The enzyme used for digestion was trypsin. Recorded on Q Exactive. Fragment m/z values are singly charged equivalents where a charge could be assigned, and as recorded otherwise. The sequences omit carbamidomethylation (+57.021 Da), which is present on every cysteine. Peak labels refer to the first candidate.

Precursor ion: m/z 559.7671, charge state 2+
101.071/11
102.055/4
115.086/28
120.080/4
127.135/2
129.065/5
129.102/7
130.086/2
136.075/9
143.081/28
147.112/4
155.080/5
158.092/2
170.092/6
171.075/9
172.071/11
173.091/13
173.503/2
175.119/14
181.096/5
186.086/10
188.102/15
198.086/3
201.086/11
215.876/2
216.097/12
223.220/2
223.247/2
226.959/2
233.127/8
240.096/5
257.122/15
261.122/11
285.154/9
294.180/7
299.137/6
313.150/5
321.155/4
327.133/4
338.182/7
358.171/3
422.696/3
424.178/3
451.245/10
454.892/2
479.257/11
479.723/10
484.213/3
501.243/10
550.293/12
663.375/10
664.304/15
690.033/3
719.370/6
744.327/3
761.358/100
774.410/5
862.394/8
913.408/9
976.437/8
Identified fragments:
y1+ +R 175.119
y2+ +Y 338.182
y3+ +Y 501.243
y4+ +Y 664.304
y5+ +P 761.358
y6+ +T 862.394
y7+ +N 976.437
b2+ +AA 143.081
b3+ +N 257.122
b4+ +T 358.171
y1-NH3+ 158.092
y2-NH3+ 321.155
y3-NH3+ 484.213
y5-NH3+ 744.327
y6-H2O++ 422.696
y7-H2O++ 479.723
b3-NH3+ 240.096
a2+ 115.086
int(AN) 186.086
int(NT-CO) 188.102
int(NT-H2O) 198.086
int(NT) 216.097
int(PY-CO) 233.127
int(PY) 261.122
int(YY-CO) 299.137
int(NTP) 313.150
int(YY) 327.133
imm Y 136.075
Sequences that fit:
* AANTPYYYR (confidence 99%)
Elemental formula: C52H71N13O15 | Precursor mass error: +0.3 ppm | Bond coverage: 7 of 8 | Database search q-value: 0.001 | Residues whose order the peaks leave open: none